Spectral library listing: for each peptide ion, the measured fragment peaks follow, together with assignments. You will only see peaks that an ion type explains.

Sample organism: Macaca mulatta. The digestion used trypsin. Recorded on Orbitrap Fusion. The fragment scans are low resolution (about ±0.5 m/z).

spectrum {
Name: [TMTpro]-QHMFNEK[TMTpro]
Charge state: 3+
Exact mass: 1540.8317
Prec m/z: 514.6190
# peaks
285.70|31.4 (b2++)
351.24|48.0 (b3++)
424.76|31.1 (b4++)
433.29|19.9 (b1)
451.40|57.2 (y1)
481.76|53.0 (b5++)
509.01|57.6 (prec-H2O+++)
546.30|43.6 (b6++ or y6-H2O++)
555.58|72.7 (y6++)
570.39|84.5 (b2)
571.33|17.9 (b2 13C)
580.41|35.8 (y2)
581.46|17.0 (y2 13C)
694.47|100.0 (y3)
695.47|23.1 (y3 13C)
701.41|18.3 (b3)
841.55|46.4 (y4)
842.51|21.5 (y4 13C)
}
Match confidence: 0.99

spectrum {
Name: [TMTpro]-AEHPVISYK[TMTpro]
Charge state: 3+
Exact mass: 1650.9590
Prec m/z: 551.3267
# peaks
321.74|10.5 (b3++)
370.26|9.8 (b4++)
419.79|98.6 (b5++)
451.37|39.6 (y1)
452.36|7.6 (y1 13C)
476.32|86.4 (b6++)
505.35|13.8 (b2)
505.87|52.9 (y6++)
519.90|20.5 (b7++)
592.36|23.4 (b8-H2O++)
614.45|53.0 (y2)
615.50|12.3 (y2 13C)
642.47|94.4 (b3)
643.37|23.7 (b3 13C)
683.45|7.4 (y3-H2O)
701.46|100.0 (y3)
702.49|32.2 (y3 13C)
814.56|93.2 (y4)
815.55|33.6 (y4 13C)
}
Match confidence: 0.99

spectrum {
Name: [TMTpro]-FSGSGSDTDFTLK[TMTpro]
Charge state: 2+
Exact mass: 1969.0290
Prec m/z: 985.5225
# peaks
451.32|44.5 (y1)
564.41|21.4 (y2)
665.46|24.4 (y3)
812.59|98.4 (y4)
813.58|14.1 (y4 13C)
942.50|76.4 (b7)
943.55|15.4 (b7 13C)
976.68|31.0 (prec-H2O++)
1028.65|58.7 (y6)
1029.62|15.1 (y6 13C)
1143.71|16.6 (y7)
1158.62|100.0 (b9)
1159.57|27.6 (b9 13C)
1287.68|20.1 (y9)
1305.68|25.5 (b10)
1374.82|15.2 (y10)
1388.72|12.1 (b11-H2O)
1406.76|23.1 (b11)
1431.81|15.6 (y11)
1501.74|24.7 (b12-H2O or y12-NH3)
1518.81|40.7 (y12)
1519.81|47.4 (b12)
1520.77|18.7 (b12 13C)
}
Match confidence: 0.99

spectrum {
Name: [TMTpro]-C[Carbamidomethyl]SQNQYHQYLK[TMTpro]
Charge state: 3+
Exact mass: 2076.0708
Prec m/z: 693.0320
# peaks
451.35|74.3 (y1)
496.88|31.0 (y5++)
564.46|83.2 (y2)
565.37|20.9 (y2 13C)
611.82|66.1 (b7++)
675.85|99.3 (b8++)
727.48|100.0 (y3)
728.56|28.9 (y3 13C)
757.37|60.3 (b9++)
813.93|40.3 (b10++)
838.57|24.8 (y4-NH3)
855.59|45.8 (y4)
922.47|29.1 (b5)
992.63|19.8 (y5)
1085.59|51.8 (b6)
}
Match confidence: 0.99